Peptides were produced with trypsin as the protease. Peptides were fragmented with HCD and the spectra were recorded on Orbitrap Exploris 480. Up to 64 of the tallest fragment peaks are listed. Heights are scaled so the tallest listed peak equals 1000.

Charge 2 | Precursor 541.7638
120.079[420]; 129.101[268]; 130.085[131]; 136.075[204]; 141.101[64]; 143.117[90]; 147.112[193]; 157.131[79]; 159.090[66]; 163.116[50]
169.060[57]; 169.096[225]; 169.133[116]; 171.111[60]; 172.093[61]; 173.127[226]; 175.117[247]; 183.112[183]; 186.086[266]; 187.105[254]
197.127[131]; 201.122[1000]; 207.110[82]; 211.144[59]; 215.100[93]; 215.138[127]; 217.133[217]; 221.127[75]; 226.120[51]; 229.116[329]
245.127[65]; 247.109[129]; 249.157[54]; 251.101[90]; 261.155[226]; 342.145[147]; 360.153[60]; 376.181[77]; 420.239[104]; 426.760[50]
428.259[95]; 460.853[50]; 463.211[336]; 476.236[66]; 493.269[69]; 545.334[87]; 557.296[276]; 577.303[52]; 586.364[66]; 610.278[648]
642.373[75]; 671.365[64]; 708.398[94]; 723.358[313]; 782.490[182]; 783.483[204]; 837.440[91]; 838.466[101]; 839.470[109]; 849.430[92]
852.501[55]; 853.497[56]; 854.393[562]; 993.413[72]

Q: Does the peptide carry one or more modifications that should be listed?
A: None to report.

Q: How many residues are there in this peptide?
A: 10 amino acid residues.

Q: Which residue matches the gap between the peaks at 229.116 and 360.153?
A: The distance between the peaks is 131.037, which fits the residue mass of methionine (M), 131.040.

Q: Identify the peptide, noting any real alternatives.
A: EVMLFSDGGK
Probability correct: 99%

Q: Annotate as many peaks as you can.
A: 120.079 immonium F; 129.101 y1-H2O; 130.085 y1-NH3; 147.112 y1; 187.105 y2-NH3; 201.122 a2; 229.116 b2; 261.155 y3; 342.145 b3-H2O; 360.153 b3; 376.181 y4; 463.211 y5; 610.278 y6; 723.358 y7; 854.393 y8

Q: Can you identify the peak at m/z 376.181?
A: m/z 376.181 represents y4, namely the last 4 residues (DGGK), charge 1+.

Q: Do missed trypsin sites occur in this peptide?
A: No.

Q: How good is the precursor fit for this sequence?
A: Expected m/z 541.7630; deviation +1.5 ppm.

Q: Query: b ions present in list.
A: b2 and b3.